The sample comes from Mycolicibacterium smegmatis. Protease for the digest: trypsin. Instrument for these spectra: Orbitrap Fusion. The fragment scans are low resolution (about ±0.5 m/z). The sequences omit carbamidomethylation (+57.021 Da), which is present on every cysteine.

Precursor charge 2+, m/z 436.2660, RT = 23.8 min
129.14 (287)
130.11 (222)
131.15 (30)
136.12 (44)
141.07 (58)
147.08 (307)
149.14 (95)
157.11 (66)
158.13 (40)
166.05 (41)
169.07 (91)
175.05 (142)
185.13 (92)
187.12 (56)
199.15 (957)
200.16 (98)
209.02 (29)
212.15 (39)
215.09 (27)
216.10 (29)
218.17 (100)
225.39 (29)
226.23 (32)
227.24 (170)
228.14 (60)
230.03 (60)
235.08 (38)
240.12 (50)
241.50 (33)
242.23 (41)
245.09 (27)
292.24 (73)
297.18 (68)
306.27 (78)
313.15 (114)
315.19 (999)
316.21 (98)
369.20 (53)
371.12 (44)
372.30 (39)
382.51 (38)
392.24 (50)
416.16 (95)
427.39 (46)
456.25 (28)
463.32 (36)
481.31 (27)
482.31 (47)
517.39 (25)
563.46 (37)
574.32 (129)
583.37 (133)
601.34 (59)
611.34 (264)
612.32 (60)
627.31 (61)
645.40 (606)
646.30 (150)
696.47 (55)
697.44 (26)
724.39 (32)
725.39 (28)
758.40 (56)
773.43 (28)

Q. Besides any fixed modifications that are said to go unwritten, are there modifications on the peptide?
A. Nope.

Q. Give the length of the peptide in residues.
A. Its length is 9 residues.

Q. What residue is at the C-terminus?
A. K, lysine.

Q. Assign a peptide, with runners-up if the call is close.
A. LIAGTTPAK
Probability: 99%

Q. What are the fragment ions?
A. 129.14 (y1-H2O), 147.08 (y1), 199.15 (a2), 218.17 (y2), 227.24 (b2), 297.18 (y3-H2O), 315.19 (y3), 416.16 (y4), 456.25 (b5), 517.39 (y5), 574.32 (y6), 627.31 (y7-H2O), 645.40 (y7), 646.30 (y7 isotope), 758.40 (y8)

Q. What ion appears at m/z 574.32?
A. m/z 574.32 is labelled y6, which refers to the last 6 residues (GTTPAK), charge 1+.

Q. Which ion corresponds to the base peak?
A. m/z 315.19 is identified as y3, representing the last 3 residues (PAK), charge 1+.

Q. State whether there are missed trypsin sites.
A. None were missed.

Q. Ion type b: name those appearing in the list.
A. b2 and b5.